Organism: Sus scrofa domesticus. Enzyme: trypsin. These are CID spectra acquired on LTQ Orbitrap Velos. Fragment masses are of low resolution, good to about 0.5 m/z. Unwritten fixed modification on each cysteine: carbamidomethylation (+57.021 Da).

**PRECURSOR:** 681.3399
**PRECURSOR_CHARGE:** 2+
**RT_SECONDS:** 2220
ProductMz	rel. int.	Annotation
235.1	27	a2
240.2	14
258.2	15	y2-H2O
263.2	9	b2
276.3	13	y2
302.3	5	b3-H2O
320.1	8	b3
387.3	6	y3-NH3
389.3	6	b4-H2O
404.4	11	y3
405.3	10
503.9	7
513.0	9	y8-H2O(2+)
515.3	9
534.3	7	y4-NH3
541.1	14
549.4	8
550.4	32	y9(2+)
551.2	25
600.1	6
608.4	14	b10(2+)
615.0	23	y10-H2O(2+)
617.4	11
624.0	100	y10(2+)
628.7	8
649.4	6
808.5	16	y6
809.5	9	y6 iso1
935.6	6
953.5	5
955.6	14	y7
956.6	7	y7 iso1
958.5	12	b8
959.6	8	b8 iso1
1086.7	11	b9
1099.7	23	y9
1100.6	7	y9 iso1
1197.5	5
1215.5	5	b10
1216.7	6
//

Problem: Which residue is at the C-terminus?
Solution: That is lysine (K).

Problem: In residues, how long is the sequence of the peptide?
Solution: Number of residues: 11.

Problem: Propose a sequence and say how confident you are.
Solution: DFGSFEKFKEK (near certain)

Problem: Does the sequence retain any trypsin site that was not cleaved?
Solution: Count: 2. Location: after K7 and K9.

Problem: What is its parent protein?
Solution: Superoxide dismutase [Mn], mitochondrial (SOD2, P28768), residues 84 to 94 (other genes whose proteins hold it: 10).